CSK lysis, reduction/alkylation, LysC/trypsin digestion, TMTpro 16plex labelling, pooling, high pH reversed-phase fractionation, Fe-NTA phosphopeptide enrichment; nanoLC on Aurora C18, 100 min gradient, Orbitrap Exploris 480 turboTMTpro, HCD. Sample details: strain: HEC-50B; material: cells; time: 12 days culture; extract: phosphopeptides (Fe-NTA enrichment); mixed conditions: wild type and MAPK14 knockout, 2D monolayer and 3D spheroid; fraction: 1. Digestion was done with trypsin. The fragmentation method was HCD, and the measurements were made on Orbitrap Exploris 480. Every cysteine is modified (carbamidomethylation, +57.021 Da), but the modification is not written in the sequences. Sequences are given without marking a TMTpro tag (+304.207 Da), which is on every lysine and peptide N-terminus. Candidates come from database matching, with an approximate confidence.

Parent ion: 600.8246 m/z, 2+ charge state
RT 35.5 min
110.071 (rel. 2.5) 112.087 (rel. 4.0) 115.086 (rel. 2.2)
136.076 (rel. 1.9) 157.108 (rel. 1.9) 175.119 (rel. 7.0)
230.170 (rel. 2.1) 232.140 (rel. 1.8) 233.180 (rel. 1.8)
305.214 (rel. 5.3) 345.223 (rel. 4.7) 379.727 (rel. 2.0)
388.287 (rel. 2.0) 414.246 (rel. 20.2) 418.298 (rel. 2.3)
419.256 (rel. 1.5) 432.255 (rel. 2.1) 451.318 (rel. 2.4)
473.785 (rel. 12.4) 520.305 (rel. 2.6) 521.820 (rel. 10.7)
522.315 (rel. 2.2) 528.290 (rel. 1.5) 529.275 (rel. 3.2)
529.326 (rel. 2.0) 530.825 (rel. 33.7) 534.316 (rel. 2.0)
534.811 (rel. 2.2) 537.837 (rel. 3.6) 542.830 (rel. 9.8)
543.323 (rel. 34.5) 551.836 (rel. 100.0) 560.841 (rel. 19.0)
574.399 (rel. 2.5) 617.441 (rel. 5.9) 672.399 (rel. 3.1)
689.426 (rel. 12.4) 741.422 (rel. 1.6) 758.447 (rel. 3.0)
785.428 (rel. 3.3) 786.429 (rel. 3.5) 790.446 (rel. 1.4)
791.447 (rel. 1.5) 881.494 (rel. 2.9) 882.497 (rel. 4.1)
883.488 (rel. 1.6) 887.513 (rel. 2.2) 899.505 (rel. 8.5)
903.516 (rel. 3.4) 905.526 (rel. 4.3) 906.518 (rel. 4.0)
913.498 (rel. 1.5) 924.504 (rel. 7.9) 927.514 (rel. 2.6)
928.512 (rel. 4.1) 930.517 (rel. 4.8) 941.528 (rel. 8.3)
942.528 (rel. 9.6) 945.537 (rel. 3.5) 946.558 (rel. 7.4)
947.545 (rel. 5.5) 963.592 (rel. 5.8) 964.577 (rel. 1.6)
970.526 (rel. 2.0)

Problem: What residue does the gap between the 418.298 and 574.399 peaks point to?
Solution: Here the gap is 156.101, a match for arginine (R) with its residue mass of 156.101.

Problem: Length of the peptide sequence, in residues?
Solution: Number of residues: 7.

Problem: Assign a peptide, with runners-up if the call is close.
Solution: LRDS(ph)LGR
Certainty: high

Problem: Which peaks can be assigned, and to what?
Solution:
- Imm-R-17, 112.087
- y(1)-18, 157.108
- y(1), 175.119
- y(2), 232.140
- whole tag, 305.214
- y(3), 345.223
- b(4)-98(2+), 379.727
- y(4)-98, 414.246
- b(1), 418.298
- y(5)-98, 529.275
- prec-98(2+), 551.836
- b(2), 574.399
- b(3)-17, 672.399
- b(3), 689.426
- b(4)-98, 758.447